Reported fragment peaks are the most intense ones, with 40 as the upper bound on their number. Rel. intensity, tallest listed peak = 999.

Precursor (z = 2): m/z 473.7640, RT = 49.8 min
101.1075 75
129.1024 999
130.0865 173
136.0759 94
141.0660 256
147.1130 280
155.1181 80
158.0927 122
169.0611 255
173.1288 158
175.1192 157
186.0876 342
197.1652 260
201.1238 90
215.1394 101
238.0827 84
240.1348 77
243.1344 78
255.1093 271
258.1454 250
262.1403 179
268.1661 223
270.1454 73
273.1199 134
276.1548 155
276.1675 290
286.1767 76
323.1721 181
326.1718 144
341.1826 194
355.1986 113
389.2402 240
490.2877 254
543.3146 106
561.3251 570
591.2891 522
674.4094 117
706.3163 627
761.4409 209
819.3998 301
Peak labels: y1 (147.1130); y2 (276.1548); y3 (389.2402); y4 (490.2877); y5 (561.3251); y6 (674.4094); y7 (761.4409); b2 (186.0876); b3 (273.1199); y1-18 (129.1024); y1-17 (130.0865); y2-18 (258.1454); y5-18 (543.3146); b2-17 (169.0611); b3-18 (255.1093); a2 (158.0927); int IAT-18 (268.1661); int IAT (286.1767); immonium K (101.1075)
Proposed peptide: ANSIATLEK (99%)
Elemental formula: C40H71N11O15
Calculated monoisotopic mass: 945.5131 Da
From protein: Lon protease (lon, Q8RHK0)
Taxon: Fusobacterium nucleatum

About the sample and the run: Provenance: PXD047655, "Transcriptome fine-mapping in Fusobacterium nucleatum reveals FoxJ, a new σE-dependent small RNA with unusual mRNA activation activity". The sample was taken from Fusobacterium nucleatum subsp. nucleatum ATCC 23726. Experimental condition: strain: ATCC 23726; material: cells; genome: NZ_CP028109.1. Enzymatic digestion was performed using trypsin. MS instrument: Orbitrap Fusion | fragmentation: HCD.